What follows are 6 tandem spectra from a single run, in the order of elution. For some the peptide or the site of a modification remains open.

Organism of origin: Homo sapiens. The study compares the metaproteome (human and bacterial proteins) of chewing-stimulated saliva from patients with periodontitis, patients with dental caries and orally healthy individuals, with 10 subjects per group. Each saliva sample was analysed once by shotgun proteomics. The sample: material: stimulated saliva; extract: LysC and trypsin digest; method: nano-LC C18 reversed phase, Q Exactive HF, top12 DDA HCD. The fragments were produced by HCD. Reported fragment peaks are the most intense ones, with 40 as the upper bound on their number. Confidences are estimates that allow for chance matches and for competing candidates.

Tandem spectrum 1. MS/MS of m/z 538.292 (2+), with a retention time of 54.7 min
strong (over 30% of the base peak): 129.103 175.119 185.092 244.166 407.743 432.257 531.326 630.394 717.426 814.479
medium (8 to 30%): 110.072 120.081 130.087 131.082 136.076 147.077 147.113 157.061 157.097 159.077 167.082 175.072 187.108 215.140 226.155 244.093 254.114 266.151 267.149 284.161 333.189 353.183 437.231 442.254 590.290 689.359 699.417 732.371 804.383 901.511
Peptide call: SSSPSVVVSAR [high]
Mods: none
Species: Homo sapiens
Peak annotations: 175.119 [y1], 333.189 [y3], 432.257 [y4], 531.326 [y5], 630.394 [y6], 717.426 [y7], 814.479 [y8], 407.743 [y8++], 901.511 [y9], 175.072 [b2], 699.417 [y7-H2O], 442.254 [y9-H2O++], 157.061 [b2-H2O], 244.093 [b3-H2O], 147.077 [a2], 131.082 [SA-CO internal], 157.097 [SP-CO internal], 159.077 [SA internal], 167.082 [SP-H2O internal], 185.092 [SP internal], 187.108 [SV internal], 266.151 [PSV-H2O internal], 284.161 [PSV internal]

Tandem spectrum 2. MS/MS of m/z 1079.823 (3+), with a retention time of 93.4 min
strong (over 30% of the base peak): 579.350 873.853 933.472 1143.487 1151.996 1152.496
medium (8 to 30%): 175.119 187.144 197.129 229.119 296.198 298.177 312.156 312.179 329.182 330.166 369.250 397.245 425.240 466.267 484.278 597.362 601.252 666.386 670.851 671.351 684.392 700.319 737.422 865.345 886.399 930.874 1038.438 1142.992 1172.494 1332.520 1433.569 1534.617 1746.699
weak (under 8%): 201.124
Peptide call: PPNNN[Deamidated]GVIKEVTINPDTTC[Carbamidomethyl]GNDWVC[Carbamidomethyl]EHR [low] or PPN[Deamidated]NNGVIKEVTINPDTTC[Carbamidomethyl]GNDWVC[Carbamidomethyl]EHR [very low] or PPNN[Deamidated]NGVIKEVTINPDTTC[Carbamidomethyl]GNDWVC[Carbamidomethyl]EHR [very low]
Peak annotations (first sequence): 175.119 [y1], 312.179 [y2], 601.252 [y4], 700.319 [y5], 886.399 [y6], 1172.494 [y9], 1332.520 [y10], 1433.569 [y11], 1534.617 [y12], 1746.699 [y14], 873.853 [y14++], 930.874 [y15++], 1151.996 [y19++], 865.345 [y14-NH3++], 1142.992 [y19-H2O++], 1143.487 [y19-NH3++], 312.156 [EVT-H2O internal], 329.182 [TIN internal], 330.166 [EVT internal], 1152.496 [y19++ 13C]

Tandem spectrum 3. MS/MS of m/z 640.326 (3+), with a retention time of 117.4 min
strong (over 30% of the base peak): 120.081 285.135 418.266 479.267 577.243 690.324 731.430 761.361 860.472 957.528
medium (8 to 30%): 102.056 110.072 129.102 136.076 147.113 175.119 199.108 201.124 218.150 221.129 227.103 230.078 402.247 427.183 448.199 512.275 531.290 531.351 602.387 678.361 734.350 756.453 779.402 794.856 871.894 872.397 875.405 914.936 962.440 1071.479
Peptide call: FHYEIANSPEEAISLAK [high]
Mods: none
Species: Homo sapiens
Peak annotations: 147.113 [y1], 218.150 [y2], 418.266 [y4], 531.351 [y5], 602.387 [y6], 731.430 [y7], 860.472 [y8], 957.528 [y9], 479.267 [y9++], 285.135 [b2], 448.199 [b3], 577.243 [b4], 690.324 [b5], 761.361 [b6], 875.405 [b7], 962.440 [b8], 129.102 [y1-H2O], 201.124 [y2-NH3], 199.108 [PE-CO internal], 227.103 [PE internal], 427.183 [PEEA internal], 102.056 [imm. E], 110.072 [imm. H], 120.081 [imm. F], 136.076 [imm. Y]

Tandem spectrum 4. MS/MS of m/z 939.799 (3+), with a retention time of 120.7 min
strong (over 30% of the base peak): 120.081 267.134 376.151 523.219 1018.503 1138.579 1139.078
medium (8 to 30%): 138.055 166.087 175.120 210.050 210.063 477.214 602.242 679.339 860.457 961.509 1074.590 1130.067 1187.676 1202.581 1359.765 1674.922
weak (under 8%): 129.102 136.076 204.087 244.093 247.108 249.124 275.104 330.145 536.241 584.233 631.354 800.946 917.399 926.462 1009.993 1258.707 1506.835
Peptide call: [Acetyl]-PSFPANEDKDPAFTALLTTQTQVQR [fairly high]
Mods: acetylation on the N-terminus
Species: Homo sapiens
Peak annotations: 175.120 [y1], 631.354 [y5], 860.457 [y7], 961.509 [y8], 1074.590 [y9], 1187.676 [y10], 1258.707 [y11], 1359.765 [y12], 1506.835 [y13], 1674.922 [y15], 1138.579 [y20++], 1130.067 [y20-NH3++], 120.081 [imm. F], 1139.078 [y20++ 13C]

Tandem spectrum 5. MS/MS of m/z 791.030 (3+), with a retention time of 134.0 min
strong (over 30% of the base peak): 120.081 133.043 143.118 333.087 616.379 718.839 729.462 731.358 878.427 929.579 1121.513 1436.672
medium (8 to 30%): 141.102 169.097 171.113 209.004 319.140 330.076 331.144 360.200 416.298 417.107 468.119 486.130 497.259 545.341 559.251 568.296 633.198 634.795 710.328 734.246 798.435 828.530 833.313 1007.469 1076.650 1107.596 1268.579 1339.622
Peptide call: GLC[Carbamidomethyl]GDFNGLPAFNEFYAHNAR via the M+1 peak [medium] or GLC[Carbamidomethyl]GDFN[Deamidated]GLPAFNEFYAHNAR [very low]
Species: Homo sapiens
Peak annotations (first sequence): 360.200 [y3], 497.259 [y4], 568.296 [y5], 731.358 [y6], 878.427 [y7], 1007.469 [y8], 1121.513 [y9], 1268.579 [y10], 634.795 [y10++], 1339.622 [y11], 1436.672 [y12], 718.839 [y12++], 171.113 [b2], 331.144 [b3], 710.328 [y12-NH3++], 143.118 [a2], 141.102 [PA-CO internal], 169.097 [PA internal], 319.140 [FNG internal], 333.087 [C[Carbamidomethyl]GD internal], 559.251 [PAFNE internal], 120.081 [imm. F], 133.043 [imm. C(cam)]

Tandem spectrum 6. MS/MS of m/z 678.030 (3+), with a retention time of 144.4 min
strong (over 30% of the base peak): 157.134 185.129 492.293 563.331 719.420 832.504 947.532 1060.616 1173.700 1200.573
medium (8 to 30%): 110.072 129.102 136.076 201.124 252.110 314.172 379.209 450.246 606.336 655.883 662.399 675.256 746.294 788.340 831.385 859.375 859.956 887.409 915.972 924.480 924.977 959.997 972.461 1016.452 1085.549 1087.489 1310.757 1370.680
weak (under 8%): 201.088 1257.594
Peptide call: IAEYMNHLIDIGVAGFRL [low] or IAEYMNHLIDIGVAGFRI [low]
Peak annotations (first sequence): 492.293 [y4], 563.331 [y5], 662.399 [y6], 719.420 [y7], 832.504 [y8], 947.532 [y9], 1060.616 [y10], 1173.700 [y11], 1310.757 [y12], 655.883 [y12++], 859.956 [y15++], 924.480 [y16++], 959.997 [y17++], 185.129 [b2], 314.172 [b3], 859.375 [b7], 972.461 [b8], 1085.549 [b9], 1200.573 [b10], 1370.680 [b12], 915.972 [y16-NH3++], 157.134 [a2], 831.385 [a7], 201.088 [AE internal], 252.110 [NH internal], 110.072 [imm. H], 136.076 [imm. Y], 924.977 [y16++ 13C]